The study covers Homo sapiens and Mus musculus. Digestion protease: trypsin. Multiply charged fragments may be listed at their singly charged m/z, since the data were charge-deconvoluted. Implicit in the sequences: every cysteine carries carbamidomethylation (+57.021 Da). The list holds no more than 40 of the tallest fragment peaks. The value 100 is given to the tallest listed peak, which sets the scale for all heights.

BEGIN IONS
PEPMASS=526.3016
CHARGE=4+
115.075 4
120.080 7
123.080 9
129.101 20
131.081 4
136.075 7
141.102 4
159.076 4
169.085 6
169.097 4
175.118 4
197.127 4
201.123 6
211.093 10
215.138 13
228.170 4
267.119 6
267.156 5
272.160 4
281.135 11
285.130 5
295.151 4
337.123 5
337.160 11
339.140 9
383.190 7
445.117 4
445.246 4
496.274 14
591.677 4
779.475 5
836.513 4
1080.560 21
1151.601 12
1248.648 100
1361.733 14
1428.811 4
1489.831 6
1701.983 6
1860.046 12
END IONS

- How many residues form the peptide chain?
  19 residues long.

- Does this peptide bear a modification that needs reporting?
  Modifications to report: none.

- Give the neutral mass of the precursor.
  The expression (m/z − 1.00728) × 4 evaluates to 2101.177 Da.

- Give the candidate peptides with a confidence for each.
  * ELSALVKIPAGEDYSLKLR, 0.99

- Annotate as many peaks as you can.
  y_1 = 175.118; y_6 = 779.475; y_9 = 1080.560; y_10 = 1151.601; y_11 = 1248.648; y_12 = 1361.733; y_13 = 1489.831; y_15 = 1701.983; y_16+++ = 591.677; y_17 = 1860.046; b_4-H2O = 383.190; b_5-H2O = 496.274; b_8-H2O = 836.513; a_2 = 215.138; internal SA-CO = 131.081; internal PA-CO = 141.102; internal SA = 159.076; internal PA = 169.097; internal LS = 201.123; internal VK = 228.170; internal LSA = 272.160; imm Y = 136.075